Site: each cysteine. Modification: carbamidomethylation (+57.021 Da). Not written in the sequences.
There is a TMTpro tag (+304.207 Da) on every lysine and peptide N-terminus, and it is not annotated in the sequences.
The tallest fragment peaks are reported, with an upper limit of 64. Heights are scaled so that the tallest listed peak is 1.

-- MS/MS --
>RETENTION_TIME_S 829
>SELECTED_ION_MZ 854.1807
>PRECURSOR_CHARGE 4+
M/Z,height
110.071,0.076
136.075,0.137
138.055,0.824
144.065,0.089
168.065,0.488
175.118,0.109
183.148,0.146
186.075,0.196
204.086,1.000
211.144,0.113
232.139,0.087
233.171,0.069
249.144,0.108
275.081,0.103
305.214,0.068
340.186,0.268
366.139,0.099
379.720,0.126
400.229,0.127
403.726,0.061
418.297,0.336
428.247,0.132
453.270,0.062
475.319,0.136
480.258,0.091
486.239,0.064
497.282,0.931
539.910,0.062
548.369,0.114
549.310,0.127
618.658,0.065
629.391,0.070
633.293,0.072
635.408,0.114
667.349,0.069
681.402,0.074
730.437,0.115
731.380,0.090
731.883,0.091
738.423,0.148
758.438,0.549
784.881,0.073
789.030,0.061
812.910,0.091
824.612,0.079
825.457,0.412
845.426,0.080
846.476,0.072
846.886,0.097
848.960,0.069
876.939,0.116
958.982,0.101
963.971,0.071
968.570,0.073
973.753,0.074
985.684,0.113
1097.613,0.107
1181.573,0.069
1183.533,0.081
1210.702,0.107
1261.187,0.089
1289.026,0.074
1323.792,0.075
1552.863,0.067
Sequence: not identified

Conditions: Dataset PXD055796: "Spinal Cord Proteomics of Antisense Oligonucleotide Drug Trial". Sample: Homo sapiens. Proteolysis was carried out with trypsin. The measurements used Orbitrap Astral as the mass spectrometer and HCD for fragmentation.